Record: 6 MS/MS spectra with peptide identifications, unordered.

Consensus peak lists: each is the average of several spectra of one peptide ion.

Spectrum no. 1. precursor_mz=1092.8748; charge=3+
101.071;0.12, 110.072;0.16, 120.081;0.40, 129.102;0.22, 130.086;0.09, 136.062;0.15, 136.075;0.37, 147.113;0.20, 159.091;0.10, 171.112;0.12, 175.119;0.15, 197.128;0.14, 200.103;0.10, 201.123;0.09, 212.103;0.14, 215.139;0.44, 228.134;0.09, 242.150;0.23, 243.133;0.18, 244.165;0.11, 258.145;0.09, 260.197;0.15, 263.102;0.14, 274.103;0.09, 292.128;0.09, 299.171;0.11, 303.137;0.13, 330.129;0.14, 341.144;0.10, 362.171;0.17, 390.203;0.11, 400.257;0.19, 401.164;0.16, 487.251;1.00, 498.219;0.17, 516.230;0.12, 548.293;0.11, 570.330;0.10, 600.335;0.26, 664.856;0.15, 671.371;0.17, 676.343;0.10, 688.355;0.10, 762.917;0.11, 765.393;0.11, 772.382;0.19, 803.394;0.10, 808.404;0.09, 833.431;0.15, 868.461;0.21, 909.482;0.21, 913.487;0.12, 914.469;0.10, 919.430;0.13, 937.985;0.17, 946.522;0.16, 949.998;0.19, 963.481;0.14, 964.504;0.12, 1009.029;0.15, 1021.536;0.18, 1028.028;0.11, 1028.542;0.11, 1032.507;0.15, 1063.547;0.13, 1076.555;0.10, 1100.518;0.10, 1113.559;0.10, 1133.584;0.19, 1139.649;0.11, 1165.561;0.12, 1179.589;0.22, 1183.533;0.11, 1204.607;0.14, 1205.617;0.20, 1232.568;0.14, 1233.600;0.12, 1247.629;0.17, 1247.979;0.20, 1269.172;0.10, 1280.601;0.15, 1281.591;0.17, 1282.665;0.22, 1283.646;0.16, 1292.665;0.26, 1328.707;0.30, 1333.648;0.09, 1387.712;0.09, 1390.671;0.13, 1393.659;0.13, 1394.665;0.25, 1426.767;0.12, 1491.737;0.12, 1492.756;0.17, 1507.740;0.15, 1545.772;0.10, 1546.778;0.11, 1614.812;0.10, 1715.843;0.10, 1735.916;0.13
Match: PFFGVQAGDLFIATTGYTGEAGYEIALPNEK - high
Chemical formula: C152H222N34O47; Monoisotopic mass: 3275.6027 Da; Explained intensity: 36%; Cleavages seen: 18 of 30; Taxon: Escherichia coli; Residues whose order the peaks leave open: P1-V5, A7-D9, A13-Y17, E24-I25, N29-E30
Annotated peaks: 101.071 imm. Q, 120.081 imm. F, 129.102 y1-H2O, 130.086 y1-NH3, 136.075 imm. Y, 147.113 y1, 258.145 y2-H2O, 292.128 internal-AGY, 299.171 internal-VQA, 341.144 internal-PNE, 390.203 y3, 487.251 y4, 548.293 b5, 600.335 y5, 671.371 y6, 676.343 b6, 913.487 y8, 919.430 b9, 1032.507 b10, 1076.555 y9, 1133.584 y10, 1179.589 b11, 1204.607 y11, 1205.617 y11 M+1, 1292.665 b12, 1333.648 y12, 1390.671 y13, 1491.737 y14, 1492.756 y14 M+1, 1507.740 y29-H2O²⁺

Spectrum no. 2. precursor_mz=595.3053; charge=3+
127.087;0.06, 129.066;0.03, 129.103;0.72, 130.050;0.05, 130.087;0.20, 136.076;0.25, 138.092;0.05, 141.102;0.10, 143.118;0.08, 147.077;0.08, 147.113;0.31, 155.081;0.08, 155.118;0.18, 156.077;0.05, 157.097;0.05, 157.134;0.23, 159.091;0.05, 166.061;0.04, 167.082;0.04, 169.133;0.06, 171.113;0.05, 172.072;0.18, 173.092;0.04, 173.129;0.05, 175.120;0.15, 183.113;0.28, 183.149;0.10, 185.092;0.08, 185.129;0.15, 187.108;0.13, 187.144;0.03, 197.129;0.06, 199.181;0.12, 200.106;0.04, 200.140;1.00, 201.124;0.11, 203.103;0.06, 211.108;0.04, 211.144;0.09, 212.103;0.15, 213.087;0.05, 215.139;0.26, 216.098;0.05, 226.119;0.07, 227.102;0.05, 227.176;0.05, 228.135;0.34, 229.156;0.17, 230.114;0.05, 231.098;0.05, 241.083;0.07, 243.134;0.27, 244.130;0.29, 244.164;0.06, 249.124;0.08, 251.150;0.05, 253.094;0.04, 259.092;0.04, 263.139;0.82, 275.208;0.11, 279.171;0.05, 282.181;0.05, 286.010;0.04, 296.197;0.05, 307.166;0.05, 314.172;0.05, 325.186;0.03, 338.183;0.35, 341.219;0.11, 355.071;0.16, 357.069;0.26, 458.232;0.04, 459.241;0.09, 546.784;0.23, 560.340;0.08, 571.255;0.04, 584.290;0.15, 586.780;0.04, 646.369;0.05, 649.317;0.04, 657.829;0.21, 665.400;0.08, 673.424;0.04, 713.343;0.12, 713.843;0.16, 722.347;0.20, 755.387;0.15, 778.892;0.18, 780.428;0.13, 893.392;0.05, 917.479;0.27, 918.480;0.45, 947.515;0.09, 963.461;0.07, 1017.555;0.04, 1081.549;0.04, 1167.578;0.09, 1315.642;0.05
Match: NLIEFSYHDYNLKK - high
Chemical formula: C83H122N20O24; Monoisotopic mass: 1782.8941 Da; Explained intensity: 37%; Cleavages seen: 9 of 13; Residues whose order the peaks leave open: N1-L2, S6-Y7, Y10-L12
Annotated peaks: 129.103 y1-H2O, 130.087 y1-NH3, 136.076 imm. Y, 147.113 y1, 200.140 a2, 211.108 b2-NH3, 228.135 b2, 275.208 y2, 341.219 b3, 459.241 y7²⁺, 584.290 y9²⁺, 649.317 y10-NH3²⁺, 657.829 y10²⁺, 665.400 y5, 713.343 y11-H2O²⁺, 713.843 y11-NH3²⁺, 722.347 y11²⁺, 778.892 y12²⁺, 780.428 y6, 917.479 y7, 1167.578 y9

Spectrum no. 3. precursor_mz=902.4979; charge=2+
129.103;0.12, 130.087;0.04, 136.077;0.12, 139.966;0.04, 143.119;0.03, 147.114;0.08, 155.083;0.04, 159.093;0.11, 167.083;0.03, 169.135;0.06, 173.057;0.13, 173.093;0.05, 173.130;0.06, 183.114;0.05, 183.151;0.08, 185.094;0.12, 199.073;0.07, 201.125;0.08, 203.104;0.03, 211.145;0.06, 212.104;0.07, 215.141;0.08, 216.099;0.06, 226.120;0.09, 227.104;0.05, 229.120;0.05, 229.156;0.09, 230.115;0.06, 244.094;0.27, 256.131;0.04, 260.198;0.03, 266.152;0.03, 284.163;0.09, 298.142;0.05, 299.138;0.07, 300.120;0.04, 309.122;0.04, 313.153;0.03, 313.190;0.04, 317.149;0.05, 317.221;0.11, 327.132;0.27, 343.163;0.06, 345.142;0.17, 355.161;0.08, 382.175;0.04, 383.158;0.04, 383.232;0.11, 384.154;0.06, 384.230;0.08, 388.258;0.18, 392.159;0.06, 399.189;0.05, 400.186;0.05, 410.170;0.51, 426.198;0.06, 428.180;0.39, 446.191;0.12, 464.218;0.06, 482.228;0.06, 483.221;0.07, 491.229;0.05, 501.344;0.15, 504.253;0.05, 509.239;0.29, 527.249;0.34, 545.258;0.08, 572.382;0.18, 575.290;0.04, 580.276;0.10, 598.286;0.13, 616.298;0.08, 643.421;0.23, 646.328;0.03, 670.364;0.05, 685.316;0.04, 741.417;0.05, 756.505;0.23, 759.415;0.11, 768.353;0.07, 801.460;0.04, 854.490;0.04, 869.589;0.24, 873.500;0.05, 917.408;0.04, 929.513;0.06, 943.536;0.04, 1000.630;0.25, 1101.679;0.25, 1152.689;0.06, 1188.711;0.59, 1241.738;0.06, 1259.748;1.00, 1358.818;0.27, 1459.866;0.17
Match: N(deam)GATTVASTMIIAALAGIK - high
Chemical formula: C78H138N20O26S; Monoisotopic mass: 1802.9812 Da; Explained intensity: 64%; Cleavages seen: 17 of 18; Taxon: Escherichia coli; Residues whose order the peaks leave open: N1-G2
Annotated peaks: 129.103 y1-H2O, 130.087 y1-NH3, 147.114 y1, 155.083 internal-AT-H2O, 173.057 b2, 173.093 internal-AT, 173.130 internal-TV-CO, 183.114 internal-TV-H2O, 185.094 internal-TT-H2O, 201.125 internal-TV, 203.104 internal-TT, 212.104 internal-GAT-H2O, 216.099 a3, 230.115 internal-GAT, 244.094 b3, 260.198 y2, 313.190 internal-ALAG, 317.149 a4, 317.221 y3, 327.132 b4-H2O, 345.142 b4, 388.258 y4, 428.180 b5-H2O, 446.191 b5, 501.344 y5, 527.249 b6-H2O, 545.258 b6, 572.382 y6, 598.286 b7-H2O, 616.298 b7, 643.421 y7, 685.316 b8-H2O, 756.505 y8, 869.589 y9, 917.408 b10-H2O, 1000.630 y10, 1101.679 y11, 1188.711 y12, 1241.738 y13-H2O, 1259.748 y13, 1358.818 y14, 1459.866 y15

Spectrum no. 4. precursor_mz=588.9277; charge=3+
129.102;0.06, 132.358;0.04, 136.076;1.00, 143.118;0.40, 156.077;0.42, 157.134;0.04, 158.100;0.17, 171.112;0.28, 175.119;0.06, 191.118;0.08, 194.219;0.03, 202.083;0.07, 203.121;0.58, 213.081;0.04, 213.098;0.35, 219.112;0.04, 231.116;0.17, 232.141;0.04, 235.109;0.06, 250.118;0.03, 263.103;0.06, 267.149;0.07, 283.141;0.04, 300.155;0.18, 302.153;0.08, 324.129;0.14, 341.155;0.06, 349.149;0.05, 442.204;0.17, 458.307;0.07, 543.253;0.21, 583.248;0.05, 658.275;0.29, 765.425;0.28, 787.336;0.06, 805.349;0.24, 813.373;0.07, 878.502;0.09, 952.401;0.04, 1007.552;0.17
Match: MVAFSNYFFDTTQGH - high
Chemical formula: C81H109N19O24S; Monoisotopic mass: 1763.7614 Da; Explained intensity: 76%; Cleavages seen: 9 of 14; Taxon: Escherichia coli; Residues whose order the peaks leave open: M1-V2, F4-F8
Annotated peaks: 136.076 imm. Y, 143.118 internal-VA-CO, 156.077 y1, 171.112 internal-VA, 191.118 internal-AF-CO, 202.083 internal-SN, 203.121 a2, 213.098 y2, 219.112 internal-AF, 231.116 b2, 235.109 internal-FS, 263.103 internal-FD, 302.153 b3, 324.129 y3-NH3, 341.155 y3, 349.149 internal-FSN, 442.204 y4, 543.253 y5, 583.248 precursor-NH3³⁺, 658.275 y6, 787.336 y7-H2O, 805.349 y7

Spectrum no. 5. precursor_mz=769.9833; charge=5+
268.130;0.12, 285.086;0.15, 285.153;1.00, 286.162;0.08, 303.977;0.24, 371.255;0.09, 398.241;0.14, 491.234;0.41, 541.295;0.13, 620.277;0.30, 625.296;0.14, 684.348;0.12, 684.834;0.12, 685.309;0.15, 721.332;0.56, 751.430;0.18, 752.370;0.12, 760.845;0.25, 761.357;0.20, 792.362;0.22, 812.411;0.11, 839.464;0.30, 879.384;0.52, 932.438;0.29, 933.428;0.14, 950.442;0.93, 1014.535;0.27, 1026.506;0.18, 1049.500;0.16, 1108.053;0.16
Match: NGLLWDNSLNVDGIKTGHTDKAGYNLVASATEGQMR - fairly high
Chemical formula: C164H261N49O56S; Monoisotopic mass: 3844.8802 Da; Explained intensity: 61%; Cleavages seen: 9 of 35; Taxon: Escherichia coli; Residues whose order the peaks leave open: N1-L3, W5-L26, G33-R36
Annotated peaks: 268.130 b3-NH3, 285.153 b3, 398.241 b4, 491.234 y4, 620.277 y5, 721.332 y6, 792.362 y7, 879.384 y8, 932.438 y9-H2O, 933.428 y9-NH3, 950.442 y9, 1049.500 y10

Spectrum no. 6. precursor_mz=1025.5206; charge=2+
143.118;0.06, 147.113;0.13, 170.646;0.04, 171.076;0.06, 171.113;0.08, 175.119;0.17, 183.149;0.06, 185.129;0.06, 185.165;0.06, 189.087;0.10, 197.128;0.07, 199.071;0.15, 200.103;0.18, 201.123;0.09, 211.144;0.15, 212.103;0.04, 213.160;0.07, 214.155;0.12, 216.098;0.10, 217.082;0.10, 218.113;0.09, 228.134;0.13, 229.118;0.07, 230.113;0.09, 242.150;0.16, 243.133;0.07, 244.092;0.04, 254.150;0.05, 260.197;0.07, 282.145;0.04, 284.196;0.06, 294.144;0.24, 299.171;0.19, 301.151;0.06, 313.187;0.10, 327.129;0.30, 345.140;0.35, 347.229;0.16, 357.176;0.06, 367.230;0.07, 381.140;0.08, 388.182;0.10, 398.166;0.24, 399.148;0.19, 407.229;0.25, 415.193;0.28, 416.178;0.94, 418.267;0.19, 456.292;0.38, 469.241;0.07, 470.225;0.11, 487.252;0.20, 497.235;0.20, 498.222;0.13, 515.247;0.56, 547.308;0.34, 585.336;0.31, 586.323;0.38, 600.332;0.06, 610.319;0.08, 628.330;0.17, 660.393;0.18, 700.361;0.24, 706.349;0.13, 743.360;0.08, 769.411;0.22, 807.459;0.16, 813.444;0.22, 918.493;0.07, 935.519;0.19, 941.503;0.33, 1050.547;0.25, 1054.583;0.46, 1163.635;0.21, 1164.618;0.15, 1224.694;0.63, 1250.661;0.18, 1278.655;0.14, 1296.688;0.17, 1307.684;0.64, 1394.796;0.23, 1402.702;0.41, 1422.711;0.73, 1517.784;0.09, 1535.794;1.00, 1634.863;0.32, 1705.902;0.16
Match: N(deam)TQAVLDGSLDQFIEASLK - high
Chemical formula: C89H144N22O33; Monoisotopic mass: 2049.0266 Da; Explained intensity: 60%; Cleavages seen: 17 of 18; Taxon: Escherichia coli; Residues whose order the peaks leave open: N1-T2
Annotated peaks: 143.118 internal-AV-CO, 147.113 y1, 171.113 internal-AV, 185.165 internal-VL-CO, 189.087 a2, 199.071 b2-H2O, 200.103 internal-QA, 201.123 internal-SL, 212.103 internal-TQ-H2O, 213.160 internal-VL, 216.098 internal-DQ-CO, 217.082 b2, 229.118 internal-LD, 230.113 internal-TQ, 243.133 internal-IE, 244.092 internal-DQ, 260.197 y2, 284.196 internal-AVL, 299.171 internal-QAV, 301.151 internal-TQA, 327.129 b3-H2O, 345.140 b3, 347.229 y3, 357.176 internal-LDQ, 388.182 a4, 398.166 b4-H2O, 399.148 b4-NH3, 416.178 b4, 418.267 y4, 487.252 a5, 497.235 b5-H2O, 498.222 b5-NH3, 515.247 b5, 547.308 y5, 600.332 a6, 610.319 b6-H2O, 628.330 b6, 660.393 y6, 743.360 b7, 807.459 y7, 918.493 y8-NH3, 935.519 y8, 1050.547 y9, 1163.635 y10, 1250.661 y11, 1307.684 y12, 1422.711 y13, 1517.784 y14-H2O, 1535.794 y14, 1634.863 y15, 1705.902 y16

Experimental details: Source organism: Escherichia coli. Fragmentation | HCD.